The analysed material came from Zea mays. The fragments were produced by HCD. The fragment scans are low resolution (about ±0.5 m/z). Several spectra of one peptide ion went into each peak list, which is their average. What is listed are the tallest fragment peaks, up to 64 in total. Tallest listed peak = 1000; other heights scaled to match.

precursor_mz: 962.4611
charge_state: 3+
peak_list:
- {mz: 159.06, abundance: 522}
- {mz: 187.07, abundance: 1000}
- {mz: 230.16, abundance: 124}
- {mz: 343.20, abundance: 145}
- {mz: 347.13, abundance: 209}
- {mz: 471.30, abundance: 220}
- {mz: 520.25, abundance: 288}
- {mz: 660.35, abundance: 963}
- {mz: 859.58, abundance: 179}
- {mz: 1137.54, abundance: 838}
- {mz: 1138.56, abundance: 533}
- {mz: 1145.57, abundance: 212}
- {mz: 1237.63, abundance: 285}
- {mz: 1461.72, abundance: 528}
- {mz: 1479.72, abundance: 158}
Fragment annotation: 660.35 (y6+) | 1137.54 (y10+) | 187.07 (b2+ +GE) | 1461.72 (y13-NH3+) | 159.06 (a2+) | 1138.56 (y10+ isotope)
ID: GEEFEDLDDTQKLEVYNSIIVESGR
Conf.: 60%